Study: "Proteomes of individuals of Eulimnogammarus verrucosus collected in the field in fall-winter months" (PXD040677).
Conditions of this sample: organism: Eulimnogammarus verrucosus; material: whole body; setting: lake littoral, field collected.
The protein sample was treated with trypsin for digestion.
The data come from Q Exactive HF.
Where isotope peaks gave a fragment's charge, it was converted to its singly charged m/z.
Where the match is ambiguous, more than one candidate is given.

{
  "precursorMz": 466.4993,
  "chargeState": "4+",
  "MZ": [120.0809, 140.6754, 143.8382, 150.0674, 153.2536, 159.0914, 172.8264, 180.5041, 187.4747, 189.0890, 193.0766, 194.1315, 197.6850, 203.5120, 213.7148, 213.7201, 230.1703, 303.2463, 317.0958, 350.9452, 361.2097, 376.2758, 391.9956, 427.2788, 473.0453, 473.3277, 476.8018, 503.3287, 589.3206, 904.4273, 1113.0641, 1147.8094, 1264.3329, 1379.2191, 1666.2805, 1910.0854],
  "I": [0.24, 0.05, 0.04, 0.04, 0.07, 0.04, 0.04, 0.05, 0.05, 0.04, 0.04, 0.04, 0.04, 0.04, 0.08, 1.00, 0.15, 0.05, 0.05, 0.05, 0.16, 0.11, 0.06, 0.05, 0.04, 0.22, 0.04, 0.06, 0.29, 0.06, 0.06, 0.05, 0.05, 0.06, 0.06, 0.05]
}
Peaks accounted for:
- b3, 589.3206
- y2, 473.3277
- b1, 361.2097
- intact tag, 230.1703
- y1, 376.2758
- b6, 904.4273
Likeliest peptide: (tmt)-MLDAEDLVNC(cam)PK(tmt)
Reliability: strong
Other possibilities: none
Modified residues: a TMT 6/10/11-plex tag on the N-terminus, carbamidomethylation on C10 and a TMT 6/10/11-plex tag on K12 | Formula: C74[13C]8H137N17[15N]2O25S2 | Matched intensity: 27% | Bond coverage: 5 of 11 | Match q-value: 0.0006 | Precursor neutral mass: 1861.968 Da